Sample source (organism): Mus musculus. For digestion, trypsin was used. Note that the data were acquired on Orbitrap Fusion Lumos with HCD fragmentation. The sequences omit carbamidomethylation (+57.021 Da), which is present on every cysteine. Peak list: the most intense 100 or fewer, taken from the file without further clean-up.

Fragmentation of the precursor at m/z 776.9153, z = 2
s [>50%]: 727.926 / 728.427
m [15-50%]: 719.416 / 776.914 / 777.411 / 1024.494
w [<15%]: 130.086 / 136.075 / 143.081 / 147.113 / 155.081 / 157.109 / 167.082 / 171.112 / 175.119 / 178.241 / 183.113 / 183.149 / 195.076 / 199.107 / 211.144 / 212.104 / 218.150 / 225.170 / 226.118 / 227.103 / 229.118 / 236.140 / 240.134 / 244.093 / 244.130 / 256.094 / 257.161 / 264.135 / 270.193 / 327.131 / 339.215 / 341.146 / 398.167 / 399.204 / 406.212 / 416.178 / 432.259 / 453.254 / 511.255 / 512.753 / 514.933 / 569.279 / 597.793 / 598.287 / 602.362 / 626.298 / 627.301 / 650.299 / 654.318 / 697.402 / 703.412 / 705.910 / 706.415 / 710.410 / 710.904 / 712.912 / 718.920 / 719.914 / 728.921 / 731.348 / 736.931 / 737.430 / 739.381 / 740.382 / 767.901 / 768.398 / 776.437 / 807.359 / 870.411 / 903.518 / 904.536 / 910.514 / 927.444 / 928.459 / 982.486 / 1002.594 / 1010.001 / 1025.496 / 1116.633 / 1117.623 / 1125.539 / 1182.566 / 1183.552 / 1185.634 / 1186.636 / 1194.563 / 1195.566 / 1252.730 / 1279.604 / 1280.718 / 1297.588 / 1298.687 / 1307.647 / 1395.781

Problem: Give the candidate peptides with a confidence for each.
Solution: {"RLS(+79.97)NVSLTGLGTVR": "99%"}

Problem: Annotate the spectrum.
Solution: y1 at 175.119; y4 at 432.259; y6 at 602.362; y7 at 703.412; y9 at 903.518; y10 at 1002.594; y11 at 1116.633; b2 at 270.193; b5 at 650.299; y1-H2O at 157.109; y2-NH3 at 257.161; b3-H3PO4 at 339.215; b4-H3PO4 at 453.254; b9-H3PO4 at 910.514; b13-H3PO4 at 1280.718; prec-H3PO4++ at 727.926; prec-H2O++ at 767.901; prec++ at 776.914; int(GL) at 171.112; prec-H3PO4++ isotope at 728.427; prec-H2O++ isotope at 768.398; prec++ isotope at 777.411